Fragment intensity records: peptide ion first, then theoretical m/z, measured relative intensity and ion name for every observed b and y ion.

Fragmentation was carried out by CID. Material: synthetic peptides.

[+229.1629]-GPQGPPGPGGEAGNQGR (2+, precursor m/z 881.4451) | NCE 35
287.1917: 13 (b1)
360.1990: 3 (y3)
384.2444: 3 (b2)
394.6859: 2 (y8(2+))
423.1967: 1 (y9(2+))
474.2419: 4 (y4)
500.2338: 2 (y11(2+))
512.3030: 70 (b3)
531.2634: 15 (y5)
548.7601: 6 (y12(2+))
569.3245: 100 (b4)
597.2865: 22 (y13(2+))
602.3005: 85 (y6)
625.7972: 9 (y14(2+))
666.3773: 27 (b5)
731.3431: 9 (y7)
738.3529: 33 (y16(2+))
763.4300: 5 (b6)
788.3646: 16 (y8)
820.4515: 51 (b7)
845.3860: 8 (y9)
917.5042: 3 (b8)
942.4388: 49 (y10)
974.5257: 14 (b9)
999.4603: 38 (y11)
1031.5471: 13 (b10)
1096.5131: 58 (y12)
1160.5897: 69 (b11)
1193.5658: 100 (y13)
1231.6268: 24 (b12)
1250.5873: 74 (y14)
1288.6483: 7 (b13)
1378.6459: 3 (y15)
1402.6913: 10 (b14)
1475.6986: 28 (y16)
1530.7499: 6 (b15)
1587.7712: 12 (b16)

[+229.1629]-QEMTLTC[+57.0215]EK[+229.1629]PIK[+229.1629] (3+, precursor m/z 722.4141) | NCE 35
293.7099: 4 (y3(2+))
358.2288: 18 (b1)
376.2757: 33 (y1)
472.3389: 55 (y4(2+))
487.2714: 31 (b2)
489.3598: 6 (y2)
536.8602: 12 (y5(2+))
586.4125: 94 (y3)
616.8755: 24 (y6(2+))
618.3119: 22 (b3)
667.3994: 27 (y7(2+))
774.4652: 22 (y9(2+))
790.4149: 100 (b9(2+))
832.4436: 16 (b5)
838.9412: 8 (b10(2+))
839.9854: 53 (y10(2+))
895.4833: 22 (b11(2+))
904.5067: 51 (y11(2+))
933.4913: 10 (b6)
943.6705: 8 (y4)
1072.7130: 4 (y5)
1093.5220: 6 (b7)
1222.5646: 24 (b8)
1232.7437: 4 (y6)
1333.7914: 4 (y7)
1579.8224: 2 (b9)

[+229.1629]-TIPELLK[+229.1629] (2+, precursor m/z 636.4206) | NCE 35
331.2179: 27 (b1)
376.2757: 30 (y1)
444.3019: 44 (b2)
471.3153: 3 (y6(2+))
489.3598: 21 (y2)
541.3547: 4 (b3)
602.4438: 20 (y3)
670.3973: 14 (b4)
731.4865: 3 (y4)
783.4814: 8 (b5)
828.5392: 100 (y5)
896.5654: 8 (b6)
941.6233: 12 (y6)

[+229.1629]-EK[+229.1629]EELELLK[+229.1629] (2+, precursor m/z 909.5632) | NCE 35
359.2128: 10 (b1)
376.2757: 65 (y1)
487.3102: 8 (y6(2+))
489.3598: 34 (y2)
544.3236: 6 (b5(2+))
602.4438: 58 (y3)
608.8449: 44 (b6(2+))
665.3870: 35 (b7(2+))
716.4707: 21 (b2)
721.9290: 23 (b8(2+))
730.4604: 100 (y8(2+))
731.4865: 29 (y4)
844.5705: 49 (y5)
845.5133: 74 (b3)
973.6131: 33 (y6)
974.5559: 61 (b4)
1087.6399: 30 (b5)
1102.6558: 23 (y7)
1216.6825: 84 (b6)
1329.7666: 56 (b7)
1442.8507: 53 (b8)
1459.9136: 16 (y8)

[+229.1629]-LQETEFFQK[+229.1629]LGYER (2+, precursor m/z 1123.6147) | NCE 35
343.2543: 16 (b1)
467.2249: 4 (y3)
471.3128: 29 (b2)
524.2463: 21 (y4)
600.3555: 43 (b3)
637.3304: 21 (y5)
701.4031: 21 (b4)
708.8955: 12 (y9(2+))
773.4168: 3 (y10(2+))
805.4531: 25 (b9(2+))
823.9406: 25 (y11(2+))
830.4457: 67 (b5)
861.9952: 22 (b10(2+))
888.4619: 7 (y12(2+))
890.5059: 21 (b11(2+))
952.4912: 21 (y13(2+))
972.0376: 29 (b12(2+))
977.5141: 42 (b6)
994.5883: 29 (y6)
1036.5588: 100 (b13(2+))
1124.5825: 1 (b7)
1252.6411: 28 (b8)
1269.7153: 50 (y8)
1416.7837: 80 (y9)
1545.8263: 28 (y10)
1609.8990: 34 (b9)
1646.8740: 61 (y11)
1722.9830: 30 (b10)
1775.9166: 29 (y12)
1780.0045: 12 (b11)
1903.9751: 36 (y13)
1943.0679: 13 (b12)

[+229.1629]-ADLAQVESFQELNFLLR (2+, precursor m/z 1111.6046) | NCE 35
401.2871: 3 (y3)
416.2343: 100 (b2)
529.3184: 38 (b3)
548.3555: 8 (y4)
600.3555: 48 (b4)
662.3984: 13 (y5)
728.4140: 100 (b5)
775.4825: 40 (y6)
827.4824: 63 (b6)
904.5251: 23 (y7)
956.5250: 76 (b7)
961.5045: 1 (y16(2+))
1032.5836: 28 (y8)
1043.5570: 26 (b8)
1179.6521: 31 (y9)
1190.6255: 16 (b9)
1266.6841: 90 (y10)
1318.6841: 18 (b10)
1395.7267: 84 (y11)
1447.7267: 25 (b11)
1494.7952: 52 (y12)
1560.8107: 14 (b12)
1622.8536: 26 (y13)
1674.8536: 9 (b13)
1693.8907: 38 (y14)
1806.9749: 59 (y15)
1821.9220: 7 (b14)
1922.0018: 14 (y16)
1935.0061: 6 (b15)

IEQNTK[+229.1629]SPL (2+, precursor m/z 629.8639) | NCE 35
229.1547: 51 (y2)
243.1339: 6 (b2)
316.1867: 33 (y3)
371.1925: 13 (b3)
444.7712: 1 (y6(2+))
472.2741: 11 (b6(2+))
485.2354: 10 (b4)
508.8005: 83 (y7(2+))
515.7902: 16 (b7(2+))
564.3165: 70 (b8(2+))
573.3218: 41 (y8(2+))
586.2831: 28 (b5)
673.4446: 25 (y4)
774.4922: 17 (y5)
888.5352: 22 (y6)
943.5410: 74 (b6)
1016.5938: 7 (y7)
1030.5730: 100 (b7)

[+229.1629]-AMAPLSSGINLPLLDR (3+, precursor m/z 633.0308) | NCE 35
290.1459: 5 (y2)
301.2073: 7 (b1)
307.1870: 2 (y5(2+))
363.7291: 2 (y6(2+))
403.2299: 4 (y3)
420.7505: 4 (y7(2+))
432.2478: 4 (b2)
477.2926: 6 (y8(2+))
503.2849: 21 (b3)
505.8033: 5 (y9(2+))
516.3140: 9 (y4)
549.3193: 10 (y10(2+))
592.8353: 11 (y11(2+))
600.3377: 10 (b4)
613.3668: 100 (y5)
697.9037: 2 (y13(2+))
713.4218: 20 (b5)
726.4509: 17 (y6)
798.9425: 3 (y15(2+))
800.4538: 9 (b6)
840.4938: 39 (y7)
887.4858: 6 (b7)
944.5073: 19 (b8)
953.5778: 5 (y8)
1010.5993: 4 (y9)
1057.5913: 2 (b9)
1097.6313: 1 (y10)
1284.7184: 1 (b11)

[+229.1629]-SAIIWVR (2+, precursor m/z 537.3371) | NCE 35
175.1190: 35 (y1)
274.1874: 4 (y2)
287.1790: 1 (y4(2+))
317.2022: 12 (b1)
388.2393: 23 (b2)
460.2667: 12 (y3)
501.3234: 46 (b3)
573.3508: 18 (y4)
614.4075: 100 (b4)
686.4348: 22 (y5)
757.4719: 21 (y6)
800.4868: 88 (b5)
899.5552: 51 (b6)